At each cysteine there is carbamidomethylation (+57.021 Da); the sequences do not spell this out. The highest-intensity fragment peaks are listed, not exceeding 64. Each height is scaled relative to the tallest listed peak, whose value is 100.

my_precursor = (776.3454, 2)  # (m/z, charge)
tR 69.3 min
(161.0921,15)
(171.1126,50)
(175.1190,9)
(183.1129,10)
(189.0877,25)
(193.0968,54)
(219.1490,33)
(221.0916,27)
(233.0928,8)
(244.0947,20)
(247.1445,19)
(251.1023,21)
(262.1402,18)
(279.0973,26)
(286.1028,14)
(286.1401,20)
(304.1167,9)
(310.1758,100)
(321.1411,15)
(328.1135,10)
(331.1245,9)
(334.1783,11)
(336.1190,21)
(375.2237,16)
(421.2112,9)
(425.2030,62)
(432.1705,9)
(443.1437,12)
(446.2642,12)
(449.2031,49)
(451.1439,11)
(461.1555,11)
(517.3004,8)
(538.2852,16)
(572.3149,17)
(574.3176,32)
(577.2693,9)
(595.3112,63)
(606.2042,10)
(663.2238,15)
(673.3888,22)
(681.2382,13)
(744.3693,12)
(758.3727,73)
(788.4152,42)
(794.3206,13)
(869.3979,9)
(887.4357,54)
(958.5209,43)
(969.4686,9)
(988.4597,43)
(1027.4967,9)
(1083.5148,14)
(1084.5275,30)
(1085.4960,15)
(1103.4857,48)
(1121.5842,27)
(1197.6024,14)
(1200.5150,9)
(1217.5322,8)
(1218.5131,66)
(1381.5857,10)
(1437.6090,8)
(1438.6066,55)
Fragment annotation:
310.1758 y2 +YK
425.2030 y3 +D
538.2852 y4 +I
595.3112 y5 +G
758.3727 y6 +Y
988.4597 y8 +TE
1103.4857 y9 +N[+0.9840]
1218.5131 y10 +D
1381.5857 y11 +Y
1438.6066 y12 +G
171.1126 b2 +IG
334.1783 b3 +Y
449.2031 b4 +D
794.3206 b7 +N[+0.9840]TE
869.3979 y7-H2O
1085.4960 y9-H2O
1200.5150 y10-H2O
421.2112 a4
193.0968 internal-GY-CO
221.0916 internal-GY
251.1023 internal-YD-CO
279.0973 internal-YD
286.1401 internal-GID
336.1190 internal-GYD
451.1439 internal-GYDN[+0.9840]
First choice: IGYDN[+0.9840]TEYGIDYK, high
Modified residues: deamidation on N5
Chemical formula: C70H98N14O26
Calculated monoisotopic mass: 1550.6777 Da
Precursor error: -0.9 ppm
Bonds covered: 10 of 12
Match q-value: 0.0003
Source protein: S-adenosylmethionine synthase (metK, Q1LS34)
Neutral mass: 1550.676 Da
Order taken from the database: T6-E7, Y12-K13

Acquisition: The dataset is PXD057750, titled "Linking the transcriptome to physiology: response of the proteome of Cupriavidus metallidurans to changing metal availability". Source organism: Cupriavidus metallidurans CH34. Sample conditions: medium: Tris-buffered mineral salt medium with sodium gluconate. Protease: trypsin. The instrument in this experiment was Orbitrap Exploris 480; ions were fragmented by HCD.